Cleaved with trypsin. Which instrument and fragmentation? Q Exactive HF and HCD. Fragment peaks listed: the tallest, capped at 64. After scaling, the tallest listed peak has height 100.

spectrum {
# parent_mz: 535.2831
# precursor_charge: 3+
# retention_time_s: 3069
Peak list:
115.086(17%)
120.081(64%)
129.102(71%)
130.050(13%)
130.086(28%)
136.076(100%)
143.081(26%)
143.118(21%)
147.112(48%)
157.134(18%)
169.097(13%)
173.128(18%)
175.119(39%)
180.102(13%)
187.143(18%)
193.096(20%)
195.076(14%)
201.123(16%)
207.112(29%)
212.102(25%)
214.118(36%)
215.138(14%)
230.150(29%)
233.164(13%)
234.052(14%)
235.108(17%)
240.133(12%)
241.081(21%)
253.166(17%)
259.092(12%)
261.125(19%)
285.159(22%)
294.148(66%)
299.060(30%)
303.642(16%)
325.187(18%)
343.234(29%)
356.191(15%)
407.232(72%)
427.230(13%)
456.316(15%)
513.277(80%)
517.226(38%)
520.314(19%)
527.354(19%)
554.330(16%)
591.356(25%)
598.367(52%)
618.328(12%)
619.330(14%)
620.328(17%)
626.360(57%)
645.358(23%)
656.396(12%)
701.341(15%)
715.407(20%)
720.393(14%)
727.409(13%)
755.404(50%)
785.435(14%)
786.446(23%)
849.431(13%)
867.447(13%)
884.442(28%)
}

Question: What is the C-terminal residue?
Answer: Lysine, K.

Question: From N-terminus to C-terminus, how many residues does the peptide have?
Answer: Length: 13 residues.

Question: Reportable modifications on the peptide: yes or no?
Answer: Yes, record oxidation on M12.

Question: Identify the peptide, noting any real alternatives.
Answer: LRENLEEEAIIM[Oxidation]K
Probability correct: 99%

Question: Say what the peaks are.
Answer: 129.102 is y1-H2O+, 130.086 is y1-NH3+, 147.112 is y1+, 230.150 is y2-CH4SO+, 253.166 is b2-NH3+, 294.148 is y2+, 343.234 is y3-CH4SO+, 407.232 is y3+, 456.316 is y4-CH4SO+, 513.277 is b4+, 520.314 is y4+, 527.354 is y5-CH4SO+, 591.356 is y5+, 598.367 is a5+, 626.360 is b5+, 656.396 is y6-CH4SO+, 720.393 is y6+, 727.409 is a6+, 755.404 is b6+, 785.435 is y7-CH4SO+, 849.431 is y7+, 884.442 is b7+

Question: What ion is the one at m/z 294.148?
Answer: m/z 294.148, ion y2+, the last 2 residues (MK), charge 1+.

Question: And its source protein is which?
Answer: NADH dehydrogenase [ubiquinone] 1 alpha subcomplex subunit 13 (NDUFA13, Q9P0J0, Homo sapiens), residues 87 to 99.

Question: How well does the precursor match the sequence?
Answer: The expected m/z is 535.2835, making the error -0.8 ppm.